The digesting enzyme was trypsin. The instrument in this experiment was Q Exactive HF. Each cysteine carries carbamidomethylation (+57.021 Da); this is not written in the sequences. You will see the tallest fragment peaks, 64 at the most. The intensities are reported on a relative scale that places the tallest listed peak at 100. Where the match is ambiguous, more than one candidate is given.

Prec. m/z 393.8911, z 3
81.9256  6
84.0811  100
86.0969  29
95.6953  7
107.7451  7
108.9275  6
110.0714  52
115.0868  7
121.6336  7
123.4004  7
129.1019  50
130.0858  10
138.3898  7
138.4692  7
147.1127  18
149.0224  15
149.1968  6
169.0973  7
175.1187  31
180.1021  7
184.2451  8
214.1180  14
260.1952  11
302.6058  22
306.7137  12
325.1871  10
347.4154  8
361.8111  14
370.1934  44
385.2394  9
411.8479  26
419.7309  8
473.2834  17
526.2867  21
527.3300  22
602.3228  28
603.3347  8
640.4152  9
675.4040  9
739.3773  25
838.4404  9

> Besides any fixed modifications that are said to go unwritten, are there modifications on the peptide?
None to report.

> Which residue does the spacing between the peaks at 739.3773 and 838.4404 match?
The gap amounts to 99.0631; the matching residue is valine (V) at residue mass 99.0684.

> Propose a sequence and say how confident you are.
- KAAAVHENALR: 0.99

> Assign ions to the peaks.
  175.12 y1
  473.28 y4
  602.32 y5
  739.38 y6
  370.19 y6++
  838.44 y7
  419.73 y7++
  526.29 y10++
  325.19 b4-NH3
  214.12 int AAA
  84.08 imm K-NH3
  86.10 imm L/I
  110.07 imm H

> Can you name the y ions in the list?
y1, y4, y5, y6, y7 and y10.

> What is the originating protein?
Nephrocystin 3-like N-terminal domain-containing protein (ASPBRDRAFT_211648, A0A1L9U3L0), residues 1926 to 1936.